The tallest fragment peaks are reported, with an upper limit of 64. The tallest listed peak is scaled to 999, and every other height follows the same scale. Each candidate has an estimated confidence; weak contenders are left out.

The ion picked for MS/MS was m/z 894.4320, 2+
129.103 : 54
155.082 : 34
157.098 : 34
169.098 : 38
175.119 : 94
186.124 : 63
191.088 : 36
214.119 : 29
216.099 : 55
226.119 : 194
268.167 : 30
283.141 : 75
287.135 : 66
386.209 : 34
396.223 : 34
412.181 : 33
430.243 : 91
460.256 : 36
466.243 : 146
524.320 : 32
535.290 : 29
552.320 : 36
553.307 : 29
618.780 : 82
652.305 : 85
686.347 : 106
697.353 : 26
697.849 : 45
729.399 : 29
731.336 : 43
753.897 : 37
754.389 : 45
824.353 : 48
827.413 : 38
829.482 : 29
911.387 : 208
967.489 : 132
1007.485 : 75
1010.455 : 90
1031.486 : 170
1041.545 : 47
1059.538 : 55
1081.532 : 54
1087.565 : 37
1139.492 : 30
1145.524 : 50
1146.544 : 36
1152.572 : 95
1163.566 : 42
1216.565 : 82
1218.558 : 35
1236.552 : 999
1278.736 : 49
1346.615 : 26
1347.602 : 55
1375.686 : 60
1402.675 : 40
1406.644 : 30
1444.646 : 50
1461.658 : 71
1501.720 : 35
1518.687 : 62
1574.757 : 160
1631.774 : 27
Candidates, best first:
- GVLGPQPEVSGDADSGFR, probability 99%
PTMs: none | Chemical formula: C76H118N22O28 | Calculated mass: 1786.8486 Da | Mass error: +0.5 ppm | Cleavages seen: 11 of 17 | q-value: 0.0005 | Source protein: Hydrolase YutF (yutF, A0ABY3Z9J9) | Protein positions: 273-290 | Taxon: Streptomyces rimosus | Stretches of unproven order: G1-V2, P5-Q6, G11-D12, A13-D14, S15-F17
Peak assignments: 175.12 is y1 | 466.24 is y4 | 652.31 is y6 | 824.35 is y8 | 911.39 is y9 | 1010.46 is y10 | 1139.49 is y11 | 1236.55 is y12 | 618.78 is y12^2 | 1461.66 is y14 | 731.34 is y14^2 | 1518.69 is y15 | 1631.77 is y16 | 157.10 is b2 | 552.32 is b6 | 1346.62 is y13-18 | 1347.60 is y13-17 | 1444.65 is y14-17 | 535.29 is b6-17 | 129.10 is a2 | 524.32 is a6 | 155.08 is int(GP) | 226.12 is int(PQ) | 268.17 is int(LGP) | 283.14 is int(GPQ) | 396.22 is int(LGPQ)

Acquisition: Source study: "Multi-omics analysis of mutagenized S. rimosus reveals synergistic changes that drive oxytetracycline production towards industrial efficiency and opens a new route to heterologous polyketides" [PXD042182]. Species: Streptomyces rimosus subsp. rimosus. Conditions of this sample: material: cells. The protease used was trypsin. Instrument | Q Exactive HF. Where isotope peaks gave a fragment's charge, it was converted to its singly charged m/z.